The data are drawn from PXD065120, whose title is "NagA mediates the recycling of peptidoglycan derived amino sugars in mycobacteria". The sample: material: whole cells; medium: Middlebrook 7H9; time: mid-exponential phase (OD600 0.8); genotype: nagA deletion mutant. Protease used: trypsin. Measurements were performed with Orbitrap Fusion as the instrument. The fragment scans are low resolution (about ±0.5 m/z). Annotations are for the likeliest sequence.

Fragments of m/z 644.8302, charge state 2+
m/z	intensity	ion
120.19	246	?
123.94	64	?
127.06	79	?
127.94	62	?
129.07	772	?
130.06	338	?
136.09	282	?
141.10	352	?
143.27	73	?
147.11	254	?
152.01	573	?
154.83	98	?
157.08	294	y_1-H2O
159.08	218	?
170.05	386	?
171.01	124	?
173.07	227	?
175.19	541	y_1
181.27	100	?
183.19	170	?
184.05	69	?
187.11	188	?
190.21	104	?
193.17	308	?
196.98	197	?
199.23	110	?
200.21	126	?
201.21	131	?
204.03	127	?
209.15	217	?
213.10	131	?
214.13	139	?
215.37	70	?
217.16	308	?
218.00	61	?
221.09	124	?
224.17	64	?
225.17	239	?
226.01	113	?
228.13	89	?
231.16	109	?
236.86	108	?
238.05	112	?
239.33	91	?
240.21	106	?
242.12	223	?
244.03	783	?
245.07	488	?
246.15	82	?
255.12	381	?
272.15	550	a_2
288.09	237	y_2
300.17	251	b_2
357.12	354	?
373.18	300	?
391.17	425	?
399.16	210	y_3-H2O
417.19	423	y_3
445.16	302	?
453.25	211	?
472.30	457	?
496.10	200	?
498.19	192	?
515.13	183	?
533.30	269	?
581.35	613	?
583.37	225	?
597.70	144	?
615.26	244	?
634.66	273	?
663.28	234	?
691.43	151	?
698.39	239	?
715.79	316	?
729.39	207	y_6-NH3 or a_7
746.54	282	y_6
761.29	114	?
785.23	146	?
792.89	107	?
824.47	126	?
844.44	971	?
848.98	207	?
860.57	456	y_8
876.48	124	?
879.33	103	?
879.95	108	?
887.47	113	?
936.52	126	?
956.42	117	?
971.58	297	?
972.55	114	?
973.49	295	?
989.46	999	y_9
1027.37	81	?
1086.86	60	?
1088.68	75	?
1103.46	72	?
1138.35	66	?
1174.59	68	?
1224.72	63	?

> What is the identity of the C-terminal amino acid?
R (arginine).

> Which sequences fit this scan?
WIEGGLTDELR (99%)

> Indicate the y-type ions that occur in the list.
y1, y2, y3, y6, y8 and y9.

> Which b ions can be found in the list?
b2.

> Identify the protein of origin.
Oxidoreductase, aldo/keto reductase family (MSMEI_6564, I7FNY1), residues 216 to 226.